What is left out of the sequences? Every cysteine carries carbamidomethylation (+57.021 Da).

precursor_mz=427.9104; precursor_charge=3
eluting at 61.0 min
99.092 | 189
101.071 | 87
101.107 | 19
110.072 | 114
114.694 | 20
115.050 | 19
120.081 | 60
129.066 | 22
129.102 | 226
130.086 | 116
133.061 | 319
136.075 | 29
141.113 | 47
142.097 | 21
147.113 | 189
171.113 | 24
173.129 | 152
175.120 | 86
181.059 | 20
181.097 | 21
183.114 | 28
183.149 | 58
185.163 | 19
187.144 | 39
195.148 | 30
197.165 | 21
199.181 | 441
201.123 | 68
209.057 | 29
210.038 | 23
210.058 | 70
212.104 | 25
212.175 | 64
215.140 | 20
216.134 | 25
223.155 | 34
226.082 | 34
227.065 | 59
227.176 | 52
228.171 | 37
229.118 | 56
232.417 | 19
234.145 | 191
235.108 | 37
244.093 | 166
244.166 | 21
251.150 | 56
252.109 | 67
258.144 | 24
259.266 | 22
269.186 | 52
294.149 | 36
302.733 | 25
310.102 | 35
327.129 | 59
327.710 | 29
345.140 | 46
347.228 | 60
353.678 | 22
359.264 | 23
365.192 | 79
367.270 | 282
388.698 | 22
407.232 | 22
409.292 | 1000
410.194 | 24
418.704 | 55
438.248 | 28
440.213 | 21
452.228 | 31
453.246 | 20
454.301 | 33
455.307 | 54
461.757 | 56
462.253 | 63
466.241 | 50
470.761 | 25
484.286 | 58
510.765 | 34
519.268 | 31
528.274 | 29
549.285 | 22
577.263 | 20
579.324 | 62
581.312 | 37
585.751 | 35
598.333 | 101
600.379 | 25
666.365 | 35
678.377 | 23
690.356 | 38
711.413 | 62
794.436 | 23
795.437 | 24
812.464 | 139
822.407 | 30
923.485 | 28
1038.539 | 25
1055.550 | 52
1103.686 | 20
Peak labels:
147.113 → y1 +K
234.145 → y2 +S
347.228 → y3 +L
484.286 → y4 +H
598.333 → y5 +N
711.413 → y6 +L
812.464 → y7 +T
470.761 → y8++ +Q
1055.550 → y9 +D
528.274 → y9++
227.176 → b2 +II
129.102 → y1-H2O
130.086 → y1-NH3
216.134 → y2-H2O
581.312 → y5-NH3
795.437 → y7-NH3
923.485 → y8-NH3
461.757 → y8-H2O++
462.253 → y8-NH3++
1038.539 → y9-NH3
519.268 → y9-H2O++
199.181 → a2
327.129 → DQT-H2O internal
345.140 → DQT internal
365.192 → LNH internal
452.228 → NHLS internal
466.241 → TLNH internal
101.071 → imm. Q
101.107 → imm. K
110.072 → imm. H
Shortlist:
1) IIDQTLNHLSK, 99%
Elemental formula: C56H96N16O18
Calculated mass: 1280.7089 Da
Error: +0.4 ppm
Cleavages seen: 9 of 10
Source protein: Charged multivesicular body protein 6 (vps-20, Q9BL60)
Position in protein: 77-87
Taxon: Caenorhabditis elegans
Residues the ladder does not order: none

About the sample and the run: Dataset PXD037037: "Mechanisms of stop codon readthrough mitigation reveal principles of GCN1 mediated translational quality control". Species in the dataset: Caenorhabditis elegans and Homo sapiens. Enzyme used for proteolysis: trypsin. Acquisition details: instrument Q Exactive HF, fragmentation HCD.